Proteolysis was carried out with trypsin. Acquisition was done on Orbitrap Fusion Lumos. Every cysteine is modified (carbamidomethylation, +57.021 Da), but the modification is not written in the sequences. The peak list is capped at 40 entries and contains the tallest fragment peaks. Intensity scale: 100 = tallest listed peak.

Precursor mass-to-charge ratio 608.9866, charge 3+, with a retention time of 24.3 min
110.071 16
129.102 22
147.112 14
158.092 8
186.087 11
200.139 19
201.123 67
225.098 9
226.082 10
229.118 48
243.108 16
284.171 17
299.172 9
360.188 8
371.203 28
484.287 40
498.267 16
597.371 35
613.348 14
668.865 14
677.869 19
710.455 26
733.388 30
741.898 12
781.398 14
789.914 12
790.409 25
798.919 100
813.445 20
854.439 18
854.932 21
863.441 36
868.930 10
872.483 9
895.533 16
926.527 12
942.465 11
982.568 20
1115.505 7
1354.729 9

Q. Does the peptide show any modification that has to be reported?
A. The answer is no.

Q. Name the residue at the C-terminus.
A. Lysine, i.e. K.

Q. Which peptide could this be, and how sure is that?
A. VENQEDKSGQLILSHK
Conf.: 99%

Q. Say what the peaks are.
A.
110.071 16 immonium H
129.102 22 y1-H2O
147.112 14 y1
158.092 8 GQ-CO internal
186.087 11 GQ internal
200.139 19 unknown
201.123 67 a2
225.098 9 SH internal
226.082 10 unknown
229.118 48 b2
243.108 16 NQ internal
284.171 17 y2
299.172 9 GQL internal
360.188 8 unknown
371.203 28 y3
484.287 40 y4
498.267 16 unknown
597.371 35 y5
613.348 14 y11^2+
668.865 14 y12-H2O^2+
677.869 19 y12^2+
710.455 26 y6
733.388 30 y13-NH3^2+
741.898 12 y13^2+
781.398 14 unknown
789.914 12 y14-H2O^2+
790.409 25 y14-NH3^2+
798.919 100 y14^2+
813.445 20 unknown
854.439 18 y15-H2O^2+
854.932 21 y15-NH3^2+
863.441 36 y15^2+
868.930 10 unknown
872.483 9 unknown
895.533 16 y8
926.527 12 unknown
942.465 11 unknown
982.568 20 y9
1115.505 7 b10
1354.729 9 y12

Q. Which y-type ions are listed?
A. y1, y2, y3, y4, y5, y6, y8, y9, y11, y12, y13, y14 and y15.